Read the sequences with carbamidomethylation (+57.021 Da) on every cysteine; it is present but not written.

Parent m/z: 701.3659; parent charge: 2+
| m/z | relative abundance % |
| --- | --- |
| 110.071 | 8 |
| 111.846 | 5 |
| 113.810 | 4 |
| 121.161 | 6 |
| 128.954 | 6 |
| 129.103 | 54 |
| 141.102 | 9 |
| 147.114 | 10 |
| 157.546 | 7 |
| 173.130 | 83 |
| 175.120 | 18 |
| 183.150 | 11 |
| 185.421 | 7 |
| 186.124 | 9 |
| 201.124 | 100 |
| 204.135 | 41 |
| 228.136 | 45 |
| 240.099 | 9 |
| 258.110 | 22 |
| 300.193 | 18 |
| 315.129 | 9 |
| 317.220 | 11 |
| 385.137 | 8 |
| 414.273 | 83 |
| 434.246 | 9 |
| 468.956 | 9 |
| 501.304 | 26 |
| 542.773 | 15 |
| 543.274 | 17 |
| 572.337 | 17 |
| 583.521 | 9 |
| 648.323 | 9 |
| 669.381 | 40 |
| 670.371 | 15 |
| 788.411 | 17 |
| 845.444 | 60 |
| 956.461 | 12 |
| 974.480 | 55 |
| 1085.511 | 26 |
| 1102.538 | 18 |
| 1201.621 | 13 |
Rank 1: SLVQEGSEASPIGK
Reliability: firm
Chemical formula: C59H100N16O23 | Calculated monoisotopic mass: 1400.7147 Da | Share of listed intensity explained: 81% | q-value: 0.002 | Source protein: Ribosomal biogenesis protein LAS1L (LAS1L, Q9Y4W2) | Residues: 514-527 | Precursor neutral mass: 1400.717 Da | Termini: one end was not made by the enzyme | Stretches of unproven order: S1-L2, S7-E8
What each peak is:
147.11 y1 +K
204.14 y2 +G
317.22 y3 +I
414.27 y4 +P
501.30 y5 +S
572.34 y6 +A
788.41 y8 +SE
845.44 y9 +G
974.48 y10 +E
1102.54 y11 +Q
1201.62 y12 +V
201.12 b2 +SL
300.19 b3 +V
1085.51 b11
129.10 y1-H2O
186.12 y2-H2O
956.46 y10-H2O
542.77 y11-H2O++
173.13 a2
228.14 int VQ
240.10 int QE-H2O
258.11 int QE
315.13 int QEG
543.27 y11-H2O++ isotope

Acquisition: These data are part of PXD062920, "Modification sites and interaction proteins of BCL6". The sample originates from Homo sapiens. Digest: trypsin. Instrument: Orbitrap Fusion Lumos, HCD.